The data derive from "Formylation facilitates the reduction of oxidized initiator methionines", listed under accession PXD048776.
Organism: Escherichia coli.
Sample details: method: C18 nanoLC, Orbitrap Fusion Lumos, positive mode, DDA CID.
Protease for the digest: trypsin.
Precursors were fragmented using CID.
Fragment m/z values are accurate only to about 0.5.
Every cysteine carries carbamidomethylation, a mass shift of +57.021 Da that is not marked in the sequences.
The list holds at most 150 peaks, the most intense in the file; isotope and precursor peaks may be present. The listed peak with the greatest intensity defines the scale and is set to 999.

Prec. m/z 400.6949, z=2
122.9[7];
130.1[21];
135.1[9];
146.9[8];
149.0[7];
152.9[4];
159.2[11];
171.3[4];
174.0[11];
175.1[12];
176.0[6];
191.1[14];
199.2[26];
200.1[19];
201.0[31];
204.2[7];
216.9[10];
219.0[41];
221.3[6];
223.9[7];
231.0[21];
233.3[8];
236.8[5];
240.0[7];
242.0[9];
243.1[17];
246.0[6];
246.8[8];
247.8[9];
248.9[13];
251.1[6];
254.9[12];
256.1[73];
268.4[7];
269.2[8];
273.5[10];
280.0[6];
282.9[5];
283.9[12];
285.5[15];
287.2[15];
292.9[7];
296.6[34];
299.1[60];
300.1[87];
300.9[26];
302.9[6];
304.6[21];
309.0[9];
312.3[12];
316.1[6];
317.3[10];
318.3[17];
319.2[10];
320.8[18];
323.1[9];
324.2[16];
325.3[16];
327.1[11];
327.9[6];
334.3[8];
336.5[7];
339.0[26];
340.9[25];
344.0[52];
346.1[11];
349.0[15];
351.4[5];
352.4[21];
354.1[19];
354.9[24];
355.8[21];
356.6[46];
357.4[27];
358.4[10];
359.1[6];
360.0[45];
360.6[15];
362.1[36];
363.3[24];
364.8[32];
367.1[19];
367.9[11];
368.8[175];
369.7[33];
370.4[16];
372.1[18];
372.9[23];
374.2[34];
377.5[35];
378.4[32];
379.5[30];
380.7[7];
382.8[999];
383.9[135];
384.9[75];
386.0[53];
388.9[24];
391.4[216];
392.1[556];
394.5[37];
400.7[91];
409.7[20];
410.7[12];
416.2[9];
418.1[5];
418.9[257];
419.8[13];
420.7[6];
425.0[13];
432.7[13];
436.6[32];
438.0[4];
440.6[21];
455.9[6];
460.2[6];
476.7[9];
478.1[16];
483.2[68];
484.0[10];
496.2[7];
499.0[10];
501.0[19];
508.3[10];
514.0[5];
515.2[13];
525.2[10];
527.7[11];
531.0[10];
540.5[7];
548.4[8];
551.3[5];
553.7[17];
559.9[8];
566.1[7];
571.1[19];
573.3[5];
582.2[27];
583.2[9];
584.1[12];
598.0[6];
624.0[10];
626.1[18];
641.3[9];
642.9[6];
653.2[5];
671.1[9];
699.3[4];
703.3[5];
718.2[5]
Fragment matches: b2-H2O+ (201.0); b2+ (219.0); b3-H2O+ (300.1); y3+ (368.8); y3+ M+1 (369.7); p-H2O++ (391.4); y4+ (483.2); y4+ M+1 (484.0); y5+ (582.2); y5+ M+1 (583.2)
Candidate peptides:
- M[Oxidation]AVNGHR (98%)
Molecular formula: C31H53N13O10S
Calculated monoisotopic mass: 799.3759 Da
Backbone bonds with an ion: 3 of 6
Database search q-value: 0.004